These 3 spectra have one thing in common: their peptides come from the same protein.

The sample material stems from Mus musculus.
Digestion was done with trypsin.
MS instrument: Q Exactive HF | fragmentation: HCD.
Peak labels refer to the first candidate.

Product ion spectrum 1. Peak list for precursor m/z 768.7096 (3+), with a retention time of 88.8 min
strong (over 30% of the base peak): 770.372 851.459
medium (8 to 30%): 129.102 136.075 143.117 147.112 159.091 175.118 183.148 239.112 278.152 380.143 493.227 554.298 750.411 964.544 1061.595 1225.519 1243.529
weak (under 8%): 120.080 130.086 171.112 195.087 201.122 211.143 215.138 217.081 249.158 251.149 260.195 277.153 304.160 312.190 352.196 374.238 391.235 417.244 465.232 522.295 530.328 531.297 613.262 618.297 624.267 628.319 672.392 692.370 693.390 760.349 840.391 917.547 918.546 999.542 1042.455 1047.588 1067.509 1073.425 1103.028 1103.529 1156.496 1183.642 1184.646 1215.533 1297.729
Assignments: 136.075 imm Y, 143.117 a2, 159.091 imm W, 171.112 b2, 175.118 y1, 304.160 y2, 312.190 internal PIT, 417.244 y3, 522.295 y9-H2O(2+), 530.328 y4, 531.297 y9(2+), 613.262 b12-H2O(2+), 628.319 b5, 693.390 y5, 750.411 y6, 840.391 b7, 851.459 y7, 964.544 y8, 1042.455 b9, 1061.595 y9, 1067.509 y19(2+), 1103.028 y20(2+), 1103.529 y20(2+) 13C, 1156.496 b11, 1215.533 a12, 1225.519 b12-H2O, 1243.529 b12
Ranked matches:
  VAWDRPDSDGGSPITGYLIER (confidence 99%)

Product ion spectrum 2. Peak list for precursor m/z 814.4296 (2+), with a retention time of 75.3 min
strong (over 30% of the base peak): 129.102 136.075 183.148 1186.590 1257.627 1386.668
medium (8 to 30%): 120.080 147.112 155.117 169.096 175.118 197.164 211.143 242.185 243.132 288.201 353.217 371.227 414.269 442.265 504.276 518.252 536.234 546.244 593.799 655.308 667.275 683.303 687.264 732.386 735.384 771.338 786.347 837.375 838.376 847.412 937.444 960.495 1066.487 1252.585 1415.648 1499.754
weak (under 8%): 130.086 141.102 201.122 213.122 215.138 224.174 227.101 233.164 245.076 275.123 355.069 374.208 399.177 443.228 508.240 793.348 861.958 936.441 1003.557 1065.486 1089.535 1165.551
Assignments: 175.118 y1, 224.174 b2-H2O, 242.185 b2, 288.201 y2, 353.217 b3-H2O, 371.227 b3, 414.269 a4, 442.265 b4, 504.276 y4, 593.799 y10(2+), 732.386 y6, 847.412 y7, 960.495 y8, 1089.535 y9, 1186.590 y10, 1257.627 y11, 1386.668 y12, 1499.754 y13
Ranked matches:
  KLEAPELDLDSELR (confidence 99%)

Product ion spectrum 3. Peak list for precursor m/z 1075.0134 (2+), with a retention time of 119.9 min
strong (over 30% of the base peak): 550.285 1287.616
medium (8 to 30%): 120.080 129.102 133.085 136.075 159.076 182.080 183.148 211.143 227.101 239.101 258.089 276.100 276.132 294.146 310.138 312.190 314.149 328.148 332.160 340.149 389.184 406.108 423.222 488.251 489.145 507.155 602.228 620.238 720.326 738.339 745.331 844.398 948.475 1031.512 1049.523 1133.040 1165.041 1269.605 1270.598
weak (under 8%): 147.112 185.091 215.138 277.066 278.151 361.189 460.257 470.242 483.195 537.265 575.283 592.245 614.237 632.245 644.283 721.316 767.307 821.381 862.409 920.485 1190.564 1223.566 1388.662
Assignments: 136.075 imm Y, 159.076 internal TG, 182.080 y1, 183.148 internal PL-CO, 185.091 internal SP, 211.143 internal PL, 215.138 internal IT, 239.101 y2, 258.089 b3-H2O, 276.100 b3, 312.190 internal PIT, 332.160 internal SML, 340.149 y3, 361.189 a4, 389.184 b4, 423.222 internal PPLD, 460.257 a5, 470.242 b5-H2O, 488.251 b5, 537.265 internal PPLDN, 550.285 y5, 575.283 b6, 844.398 b8-H2O, 862.409 b8, 1190.564 y12, 1269.605 y13-H2O, 1270.598 y13-NH3, 1287.616 y13, 1388.662 y14
Ranked matches:
  GSMLVSWTPPLDNGGSPITGY (confidence 99%)

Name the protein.
Titin (Ttn, A2ASS6).